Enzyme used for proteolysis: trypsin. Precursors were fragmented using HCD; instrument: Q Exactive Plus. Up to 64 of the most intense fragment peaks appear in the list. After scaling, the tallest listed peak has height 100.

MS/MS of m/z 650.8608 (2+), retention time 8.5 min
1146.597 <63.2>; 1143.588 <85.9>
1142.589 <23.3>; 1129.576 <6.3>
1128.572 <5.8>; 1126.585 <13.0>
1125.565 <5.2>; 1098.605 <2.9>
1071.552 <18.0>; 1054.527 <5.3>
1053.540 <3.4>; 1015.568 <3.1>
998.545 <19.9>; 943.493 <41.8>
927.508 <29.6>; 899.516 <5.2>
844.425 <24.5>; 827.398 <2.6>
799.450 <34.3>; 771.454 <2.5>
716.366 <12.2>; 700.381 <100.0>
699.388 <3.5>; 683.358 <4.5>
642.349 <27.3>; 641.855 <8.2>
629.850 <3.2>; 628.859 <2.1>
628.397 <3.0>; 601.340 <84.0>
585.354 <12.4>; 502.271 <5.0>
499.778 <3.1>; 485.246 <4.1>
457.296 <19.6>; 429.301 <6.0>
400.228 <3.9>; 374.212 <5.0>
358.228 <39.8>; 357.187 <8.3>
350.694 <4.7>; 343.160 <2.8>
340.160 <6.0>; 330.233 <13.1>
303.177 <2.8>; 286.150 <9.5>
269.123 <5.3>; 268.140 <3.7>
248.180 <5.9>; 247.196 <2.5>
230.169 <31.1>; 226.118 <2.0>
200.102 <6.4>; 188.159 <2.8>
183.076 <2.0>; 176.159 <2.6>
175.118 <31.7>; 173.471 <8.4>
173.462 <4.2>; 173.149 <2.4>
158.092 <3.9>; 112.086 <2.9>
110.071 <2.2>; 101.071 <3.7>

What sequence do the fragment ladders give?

Precursor m/z 650.8608, charge 2+, neutral mass 1299.707 Da.

y ladder, read from the C-terminal end, beginning with water plus a proton (19.018):
y1 175.118: +156.100 = R
y2 303.177: +128.059 = Q
y3 374.212: +71.035 = A
y4 502.271: +128.059 = Q
y5 601.340: +99.069 = V
y6 716.366: +115.026 = D
y7 844.425: +128.059 = Q
y8 943.493: +99.068 = V
From the last y ion to the whole peptide (MH+): 357.22 = Q with the terminal +229.16

b-ion series, N-terminus onward, starting at 1.007 (a proton):
b1 358.228: +357.221 = Q with the terminal +229.16
b2 457.296: +99.068 = V
b3 585.354: +128.058 = Q
b4 700.381: +115.027 = D
b5 799.450: +99.069 = V
b6 927.508: +128.058 = Q
b7 998.545: +71.037 = A
Taking water and the last b ion from MH+ leaves 284.16 = possibly Q + R

The peptide that matches is (tmt)-QVQDVQAQR, with a calculated mass of 1299.710 Da.

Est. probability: 0.99
Ion assignments:
- imm(Q), 101.071
- imm(R-NH3), 112.086
- y1-NH3, 158.092
- y1, 175.118
- internal QA, 200.102
- intact tag, 230.169
- y2-NH3, 286.150
- y2, 303.177
- a1, 330.233
- internal VQD, 343.160
- y3-NH3, 357.187
- b1, 358.228
- y3, 374.212
- a2, 429.301
- b2, 457.296
- y4-NH3, 485.246
- y4, 502.271
- b3, 585.354
- y5, 601.340
- p-H2O++, 641.855
- p-NH3++, 642.349
- b4-NH3, 683.358
- b4, 700.381
- y6, 716.366
- a5, 771.454
- b5, 799.450
- y7-NH3, 827.398
- y7, 844.425
- a6, 899.516
- b6, 927.508
- y8, 943.493
- b7, 998.545